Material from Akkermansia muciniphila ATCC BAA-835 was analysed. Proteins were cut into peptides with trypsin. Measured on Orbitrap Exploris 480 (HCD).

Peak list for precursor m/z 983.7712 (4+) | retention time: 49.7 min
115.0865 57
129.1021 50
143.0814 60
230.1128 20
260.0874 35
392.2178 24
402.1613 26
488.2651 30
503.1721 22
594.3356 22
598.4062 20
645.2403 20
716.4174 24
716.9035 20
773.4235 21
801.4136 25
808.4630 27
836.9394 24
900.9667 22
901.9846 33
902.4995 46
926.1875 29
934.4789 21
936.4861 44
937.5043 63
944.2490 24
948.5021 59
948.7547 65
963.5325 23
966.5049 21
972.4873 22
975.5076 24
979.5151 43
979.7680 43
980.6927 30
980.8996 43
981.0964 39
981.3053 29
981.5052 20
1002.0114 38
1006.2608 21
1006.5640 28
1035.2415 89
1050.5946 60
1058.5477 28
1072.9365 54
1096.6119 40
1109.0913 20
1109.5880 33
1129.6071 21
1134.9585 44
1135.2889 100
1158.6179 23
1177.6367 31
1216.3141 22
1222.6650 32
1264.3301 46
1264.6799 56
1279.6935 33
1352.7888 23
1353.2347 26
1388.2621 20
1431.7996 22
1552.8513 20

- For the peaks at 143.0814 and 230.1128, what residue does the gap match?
  The residue mass of serine (S) is 87.0320, which matches the gap of 87.0314.

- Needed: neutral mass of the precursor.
  By the relation M = (m/z − 1.00728) × 4, M is 3931.056 Da.

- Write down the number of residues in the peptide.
  Residue count: 35.

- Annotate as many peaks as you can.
  594.34 y4, 808.46 y6, 937.50 y7, 1050.59 y8, 1431.80 y12, 773.42 y13++, 901.98 y15++, 1109.09 y18++, 1158.62 y19++, 1222.67 y20++, 1388.26 y23++, 963.53 y24+++, 1035.24 y26+++, 1072.94 y27+++, 1096.61 y28+++, 1134.96 y29+++, 1177.64 y30+++, 143.08 b2, 230.11 b3, 402.16 b5, 645.24 b7, 1129.61 b21++, 115.09 a2, 979.52 prec-NH3++++, 260.09 int SGD, 979.77 prec-NH3++++ M+1, 1109.59 y18++ M+1, 1135.29 y29+++ M+1

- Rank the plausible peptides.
  AASGDQDALSQLAFIKVDWLKENPANVIETLKQYR
Probability: 99%